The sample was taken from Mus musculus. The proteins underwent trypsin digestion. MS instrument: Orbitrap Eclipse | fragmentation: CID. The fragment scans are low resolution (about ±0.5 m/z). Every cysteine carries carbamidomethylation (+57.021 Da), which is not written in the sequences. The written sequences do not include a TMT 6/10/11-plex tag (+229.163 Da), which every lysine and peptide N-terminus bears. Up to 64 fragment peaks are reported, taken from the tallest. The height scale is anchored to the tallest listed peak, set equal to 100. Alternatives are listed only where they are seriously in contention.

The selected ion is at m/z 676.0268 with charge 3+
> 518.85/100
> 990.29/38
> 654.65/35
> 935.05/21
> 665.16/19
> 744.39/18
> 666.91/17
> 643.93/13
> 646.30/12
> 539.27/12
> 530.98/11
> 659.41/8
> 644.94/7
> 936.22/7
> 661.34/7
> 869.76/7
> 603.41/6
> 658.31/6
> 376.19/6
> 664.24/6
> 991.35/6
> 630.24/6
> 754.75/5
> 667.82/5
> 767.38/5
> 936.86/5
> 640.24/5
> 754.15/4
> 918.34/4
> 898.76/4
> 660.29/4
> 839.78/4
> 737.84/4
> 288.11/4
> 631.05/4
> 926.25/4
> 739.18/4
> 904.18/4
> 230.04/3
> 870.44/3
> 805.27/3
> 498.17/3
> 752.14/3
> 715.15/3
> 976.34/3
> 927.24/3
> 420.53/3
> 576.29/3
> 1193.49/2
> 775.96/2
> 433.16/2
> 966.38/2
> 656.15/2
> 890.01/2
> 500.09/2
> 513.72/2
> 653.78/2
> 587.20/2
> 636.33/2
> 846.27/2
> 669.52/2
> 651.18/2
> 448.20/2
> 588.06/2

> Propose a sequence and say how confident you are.
- CEPASTDLRIDYK (high)

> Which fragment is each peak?
y1 376.19
y2 539.27
y3 654.65
y4 767.38
y6++ 518.85
y7++ 576.29
b7 990.29
b9++ 630.24
b11++ 744.39
y3-H2O 636.33
b7 13C 991.35

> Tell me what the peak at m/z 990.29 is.
m/z 990.29 is b7: the first 7 residues (CEPASTD), charge 1+.

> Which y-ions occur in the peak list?
y1, y2, y3, y4, y6 and y7.

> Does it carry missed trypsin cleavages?
1, namely after R9.